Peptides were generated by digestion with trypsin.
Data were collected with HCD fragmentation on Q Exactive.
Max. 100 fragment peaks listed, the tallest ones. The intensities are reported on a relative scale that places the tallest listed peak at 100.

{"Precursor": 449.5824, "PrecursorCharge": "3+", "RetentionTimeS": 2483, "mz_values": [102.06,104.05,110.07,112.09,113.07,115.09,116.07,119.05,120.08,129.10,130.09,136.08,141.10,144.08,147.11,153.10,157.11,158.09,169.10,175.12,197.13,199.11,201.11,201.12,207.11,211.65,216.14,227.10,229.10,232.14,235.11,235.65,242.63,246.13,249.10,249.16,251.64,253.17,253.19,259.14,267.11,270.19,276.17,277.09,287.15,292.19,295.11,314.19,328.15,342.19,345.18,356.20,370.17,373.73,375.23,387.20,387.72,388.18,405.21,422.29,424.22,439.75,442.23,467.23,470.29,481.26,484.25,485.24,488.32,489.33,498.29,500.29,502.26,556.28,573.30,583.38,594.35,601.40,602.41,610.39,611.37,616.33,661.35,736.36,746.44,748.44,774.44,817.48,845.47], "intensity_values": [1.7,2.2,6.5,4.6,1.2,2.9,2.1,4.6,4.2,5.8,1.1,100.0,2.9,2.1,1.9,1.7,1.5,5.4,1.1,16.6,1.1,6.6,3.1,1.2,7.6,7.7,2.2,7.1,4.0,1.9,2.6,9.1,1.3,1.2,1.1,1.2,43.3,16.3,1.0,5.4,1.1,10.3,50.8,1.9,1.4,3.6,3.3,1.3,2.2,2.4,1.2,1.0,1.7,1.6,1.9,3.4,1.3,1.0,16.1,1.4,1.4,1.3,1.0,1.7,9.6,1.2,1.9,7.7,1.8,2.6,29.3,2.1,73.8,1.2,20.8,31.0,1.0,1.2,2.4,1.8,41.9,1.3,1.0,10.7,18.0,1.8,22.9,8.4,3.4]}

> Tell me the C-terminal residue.
R, arginine.

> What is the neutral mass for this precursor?
1345.725 Da, obtained as 3 × (m/z − 1.00728).

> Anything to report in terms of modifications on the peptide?
No, nothing to report.

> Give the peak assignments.
175.12 y(1); 276.17 y(2); 405.21 y(3); 502.26 y(4); 251.64 y(4)++; 573.30 y(5); 287.15 y(5)++; 736.36 y(6); 270.19 b(2); 498.29 b(4); 611.37 b(5); 774.44 b(6); 387.72 b(6)++; 845.47 b(7); 157.11 y(1)-H2O; 158.09 y(1)-NH3; 259.14 y(2)-NH3; 387.20 y(3)-H2O; 388.18 y(3)-NH3; 484.25 y(4)-H2O; 485.24 y(4)-NH3; 242.63 y(4)-H2O++; 556.28 y(5)-NH3; 253.17 b(2)-NH3; 481.26 b(4)-NH3; 594.35 b(5)-NH3; 470.29 a(4); 583.38 a(5); 746.44 a(6); 817.48 a(7); 141.10 internal AP-CO; 169.10 internal AP; 199.11 internal PE-CO; 201.11 internal PM-CO; 207.11 internal YA-CO; 227.10 internal PE; 229.10 internal PM; 235.11 internal YA; 328.15 internal PET; 342.19 internal PMI; 102.06 E immonium; 104.05 M immonium; 112.09 R-NH3 immonium; 136.08 Y immonium

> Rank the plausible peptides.
- IRPMIYAPETR, probability 99%

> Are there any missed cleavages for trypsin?
No.

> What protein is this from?
Flavoredoxin (flr, A0A2C9CK93, Kuenenia stuttgartiensis), residues 159 to 169.

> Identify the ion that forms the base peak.
For m/z 136.08, the assignment is Y immonium: the immonium ion of tyrosine.